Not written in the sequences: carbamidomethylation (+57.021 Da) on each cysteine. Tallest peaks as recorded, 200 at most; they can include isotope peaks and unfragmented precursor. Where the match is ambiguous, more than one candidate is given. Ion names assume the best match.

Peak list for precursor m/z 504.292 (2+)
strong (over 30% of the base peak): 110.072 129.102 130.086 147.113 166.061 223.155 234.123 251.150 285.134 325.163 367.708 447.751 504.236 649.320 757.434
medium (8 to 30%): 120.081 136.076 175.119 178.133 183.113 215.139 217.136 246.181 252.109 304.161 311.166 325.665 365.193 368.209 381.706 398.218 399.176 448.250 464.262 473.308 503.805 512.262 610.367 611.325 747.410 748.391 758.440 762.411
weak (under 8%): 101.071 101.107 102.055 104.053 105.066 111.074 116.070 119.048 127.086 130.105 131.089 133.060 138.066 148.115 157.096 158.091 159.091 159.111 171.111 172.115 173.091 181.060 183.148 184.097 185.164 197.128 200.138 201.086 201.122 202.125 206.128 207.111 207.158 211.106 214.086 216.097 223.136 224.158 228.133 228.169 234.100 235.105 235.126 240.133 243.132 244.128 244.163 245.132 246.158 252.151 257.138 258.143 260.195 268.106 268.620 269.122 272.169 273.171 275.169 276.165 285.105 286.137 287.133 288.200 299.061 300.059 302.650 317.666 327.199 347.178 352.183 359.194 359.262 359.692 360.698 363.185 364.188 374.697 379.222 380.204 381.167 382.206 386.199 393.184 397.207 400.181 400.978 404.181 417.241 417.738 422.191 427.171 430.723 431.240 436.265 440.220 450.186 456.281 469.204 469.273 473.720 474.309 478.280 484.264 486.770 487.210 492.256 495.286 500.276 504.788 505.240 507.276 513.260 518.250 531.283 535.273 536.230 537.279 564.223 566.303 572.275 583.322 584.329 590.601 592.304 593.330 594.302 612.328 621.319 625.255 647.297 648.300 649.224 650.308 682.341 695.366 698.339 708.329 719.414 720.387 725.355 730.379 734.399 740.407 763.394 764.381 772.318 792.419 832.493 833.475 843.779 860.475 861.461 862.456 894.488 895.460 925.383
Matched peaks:
| m/z | ion |
|---|---|
| 147.113 | y1 +K |
| 246.181 | y2 +V |
| 359.262 | y3 +L |
| 473.308 | y4 +N |
| 610.367 | y5 +H |
| 757.434 | y6 +F |
| 379.222 | y6++ |
| 894.488 | y7 +H |
| 447.751 | y7++ |
| 251.150 | b2 +LH |
| 398.218 | b3 +F |
| 535.273 | b4 +H |
| 649.320 | b5 +N |
| 325.163 | b5++ |
| 381.706 | b6++ +L |
| 431.240 | b7++ +V |
| 129.102 | y1-H2O |
| 130.086 | y1-NH3 |
| 228.169 | y2-H2O |
| 456.281 | y4-NH3 |
| 740.407 | y6-NH3 |
| 380.204 | b3-H2O |
| 223.155 | a2 |
| 495.286 | p-H2O++ |
| 200.138 | NL-CO internal |
| 228.133 | NL internal |
| 252.109 | HN internal |
| 257.138 | HF-CO internal |
| 285.134 | HF internal |
| 365.193 | HNL internal |
| 399.176 | FHN internal |
| 422.191 | HFH internal |
| 464.262 | HNLV internal |
| 512.262 | FHNL internal |
| 101.107 | Imm-K |
| 110.072 | Imm-H |
| 120.081 | Imm-F |
| 111.074 | Imm-H M+1 |
| 130.105 | y1-H2O M+1 |
| 131.089 | y1-NH3 M+1 |
| 148.115 | y1 M+1 |
| 224.158 | a2 M+1 |
| 252.151 | b2 M+1 |
| 286.137 | HF internal M+1 |
| 325.665 | b5++ M+1 |
| 382.206 | b6++ M+1 |
| 400.181 | FHN internal M+1 |
| 448.250 | y7++ M+1 |
| 474.309 | y4 M+1 |
| 758.440 | y6 M+1 |
Shortlist:
1) LHFHNLVK (high)
Mods: none | Chemical formula: C48H74N14O10 | Calculated mass: 1006.5712 Da | Protein match: Nucleolar protein 56 (NOP56, O00567) | Species: Homo sapiens | Measured neutral mass: 1006.569 Da

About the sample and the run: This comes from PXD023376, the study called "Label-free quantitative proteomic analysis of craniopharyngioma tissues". Sample source (organism): Homo sapiens. The sample: material: tumor tissue; clinical group: adamantinomatous craniopharyngioma. The protease used was trypsin. Instrument: Q Exactive Plus; fragmentation: HCD.